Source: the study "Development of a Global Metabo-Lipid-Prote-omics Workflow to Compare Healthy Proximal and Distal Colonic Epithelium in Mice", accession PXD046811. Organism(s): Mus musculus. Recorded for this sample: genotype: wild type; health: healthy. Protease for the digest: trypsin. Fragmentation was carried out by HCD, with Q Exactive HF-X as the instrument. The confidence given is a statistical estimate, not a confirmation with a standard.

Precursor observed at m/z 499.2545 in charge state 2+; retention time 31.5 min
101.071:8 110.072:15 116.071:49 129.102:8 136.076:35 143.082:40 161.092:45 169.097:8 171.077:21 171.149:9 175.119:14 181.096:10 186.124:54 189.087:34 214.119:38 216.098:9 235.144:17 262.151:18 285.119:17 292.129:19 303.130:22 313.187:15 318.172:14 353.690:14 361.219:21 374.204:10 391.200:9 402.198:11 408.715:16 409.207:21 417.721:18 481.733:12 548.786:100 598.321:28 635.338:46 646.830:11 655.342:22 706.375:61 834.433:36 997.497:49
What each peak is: Imm-Q at 101.071, Imm-H at 110.072, Imm-Y at 136.076, y1 at 175.119, y2 at 262.151, b2 at 292.129, y5(2+) at 318.172, y6(2+) at 353.690, y3 at 361.219, y7-H2O(2+) at 408.715, y7-NH3(2+) at 409.207, y7(2+) at 417.721, y5 at 635.338, y6 at 706.375, y7 at 834.433, precursor at 997.497
Shortlist:
1. YQAHHVSR - very high, 99%
PTMs: none
Molecular formula: C43H64N16O12
Monoisotopic mass: 996.4890 Da
Error: +5.5 ppm
Intensity explained: 41%
Stretches of unproven order: none